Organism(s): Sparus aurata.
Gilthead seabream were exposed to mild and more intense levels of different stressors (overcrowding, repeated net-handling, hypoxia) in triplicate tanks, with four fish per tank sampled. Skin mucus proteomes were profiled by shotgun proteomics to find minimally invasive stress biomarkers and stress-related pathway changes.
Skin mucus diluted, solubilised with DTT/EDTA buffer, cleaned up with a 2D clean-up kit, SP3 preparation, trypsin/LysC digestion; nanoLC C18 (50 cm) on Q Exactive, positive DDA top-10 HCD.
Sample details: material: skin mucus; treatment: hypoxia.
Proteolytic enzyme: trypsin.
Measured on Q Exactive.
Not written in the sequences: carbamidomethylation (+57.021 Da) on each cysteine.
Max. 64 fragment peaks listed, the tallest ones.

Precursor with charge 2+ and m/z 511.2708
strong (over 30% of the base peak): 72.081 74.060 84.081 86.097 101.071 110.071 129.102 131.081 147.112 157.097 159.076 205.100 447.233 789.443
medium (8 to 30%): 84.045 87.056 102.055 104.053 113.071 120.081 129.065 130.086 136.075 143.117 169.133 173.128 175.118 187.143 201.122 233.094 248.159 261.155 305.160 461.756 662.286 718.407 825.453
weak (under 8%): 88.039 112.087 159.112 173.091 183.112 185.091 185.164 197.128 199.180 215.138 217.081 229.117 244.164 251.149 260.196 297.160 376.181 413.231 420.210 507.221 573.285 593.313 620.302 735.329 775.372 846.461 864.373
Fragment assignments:
147.112,y1
260.196,y2
718.407,y7
789.443,y8
233.094,b2
129.102,y1-H2O
130.086,y1-NH3
74.060,a1
205.100,a2
84.081,Imm-K-NH3
86.097,Imm-L/I
87.056,Imm-N
104.053,Imm-M
Putative IDs:
#1 TMASSGNLIK 90%
Mods: none
Backbone bonds with an ion: 4 of 9
Source protein: Ubiquinol-cytochrome c reductase core protein 2b (UQCRC2, A0A671TVW8)
Residues: 443-452
Taxon: Sparus aurata
Neutral mass: 1020.527 Da